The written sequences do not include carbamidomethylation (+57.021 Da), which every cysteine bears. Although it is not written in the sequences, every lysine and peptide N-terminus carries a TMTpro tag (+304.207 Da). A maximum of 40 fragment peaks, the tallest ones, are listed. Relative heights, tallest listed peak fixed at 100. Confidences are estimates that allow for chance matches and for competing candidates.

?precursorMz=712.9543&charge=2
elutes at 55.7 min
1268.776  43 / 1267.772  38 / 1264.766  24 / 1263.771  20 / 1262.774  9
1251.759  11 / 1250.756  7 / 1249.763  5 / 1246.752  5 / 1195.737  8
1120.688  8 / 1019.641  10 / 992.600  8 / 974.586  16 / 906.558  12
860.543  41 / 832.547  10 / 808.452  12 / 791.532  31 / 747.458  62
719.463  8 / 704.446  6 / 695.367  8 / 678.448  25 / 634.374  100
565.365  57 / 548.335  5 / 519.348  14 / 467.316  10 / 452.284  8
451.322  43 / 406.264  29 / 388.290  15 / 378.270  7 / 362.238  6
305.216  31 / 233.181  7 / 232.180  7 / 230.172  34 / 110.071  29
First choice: TLDLINK
Match confidence: firm
Formula: C52[13C]14H115N11[15N]4O18 | Error: +3.1 ppm | Share of listed intensity explained: 61% | Protein: Protein CIP2A (CIP2A, Q8TCG1) | Taxon: Homo sapiens | Order taken from the database: none
Fragment matches: 305.216 = tag ion, 378.270 = a1, 406.264 = b1, 451.322 = y1, 519.348 = b2, 548.335 = y2-NH3, 565.365 = y2, 634.374 = b3, 678.448 = y3, 704.446 = precursor-NH3^2, 719.463 = a4, 747.458 = b4, 791.532 = y4, 832.547 = a5, 860.543 = b5, 906.558 = y5, 974.586 = b6, 1019.641 = y6

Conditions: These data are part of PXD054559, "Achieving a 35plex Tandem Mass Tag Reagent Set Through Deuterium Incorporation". The specimen is from Homo sapiens. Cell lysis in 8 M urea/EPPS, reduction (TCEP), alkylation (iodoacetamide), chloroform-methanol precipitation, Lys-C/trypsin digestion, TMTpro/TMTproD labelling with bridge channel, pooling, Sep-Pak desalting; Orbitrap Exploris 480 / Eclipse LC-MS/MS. The sample: material: cells. Protein digestion was performed with trypsin. Fragmentation used: HCD.